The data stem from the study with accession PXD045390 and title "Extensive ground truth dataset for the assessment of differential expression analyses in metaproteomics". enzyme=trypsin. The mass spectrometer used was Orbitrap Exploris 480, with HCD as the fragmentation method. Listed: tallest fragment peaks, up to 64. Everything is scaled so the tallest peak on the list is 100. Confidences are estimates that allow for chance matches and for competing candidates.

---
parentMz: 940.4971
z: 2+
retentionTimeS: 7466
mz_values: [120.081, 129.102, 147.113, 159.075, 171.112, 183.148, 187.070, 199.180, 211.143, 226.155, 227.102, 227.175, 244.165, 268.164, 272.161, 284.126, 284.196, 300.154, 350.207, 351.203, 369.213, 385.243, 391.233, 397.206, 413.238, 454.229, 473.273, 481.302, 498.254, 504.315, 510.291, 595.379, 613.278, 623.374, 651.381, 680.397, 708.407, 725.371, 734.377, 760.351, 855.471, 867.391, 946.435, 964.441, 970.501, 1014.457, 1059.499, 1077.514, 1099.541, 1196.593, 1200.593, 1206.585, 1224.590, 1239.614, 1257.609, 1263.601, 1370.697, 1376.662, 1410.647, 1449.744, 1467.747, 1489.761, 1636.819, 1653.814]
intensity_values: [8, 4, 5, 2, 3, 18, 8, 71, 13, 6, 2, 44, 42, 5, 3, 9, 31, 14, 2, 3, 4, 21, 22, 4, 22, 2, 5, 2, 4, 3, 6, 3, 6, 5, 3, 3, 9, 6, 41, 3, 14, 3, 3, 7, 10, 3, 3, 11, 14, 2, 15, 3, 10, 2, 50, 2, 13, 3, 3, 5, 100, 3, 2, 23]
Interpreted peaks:
120.08  imm F
129.10  y1-H2O
147.11  y1
159.08  int. GT
171.11  int. IG
183.15  int. PL-CO
187.07  int. GE
199.18  a2
211.14  int. PL
226.16  y2-H2O
227.10  int. EP
227.18  b2
244.17  y2
268.16  int. PLG
272.16  int. LGT
284.13  int. GEP
284.20  b3
300.15  int. IGE
369.21  int. PLGT
385.24  a4
391.23  y3
397.21  int. IGEP
413.24  b4
498.25  int. PLGTE
504.32  y4
510.29  b5
595.38  a6
613.28  int. PLGTED
623.37  b6
651.38  y5
680.40  b7
708.41  y6
725.37  y13-H2O^2
734.38  y13^2
855.47  y7
970.50  y8
1099.54  y9
1200.59  y10
1257.61  y11
1370.70  y12
1376.66  b13
1449.74  y13-H2O
1467.75  y13
1489.76  b14
1636.82  b15
1653.81  y15
Peptide call: LIGEPLGTEDFGFIFPK (0.99)
Modified residues: none; Chemical formula: C91H134N18O25; Error: +1.5 ppm; Matched intensity: 91%; Backbone bonds with an ion: 15 of 16; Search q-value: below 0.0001; Observed mass: 1878.980 Da; Order not fixed by the main ion series: none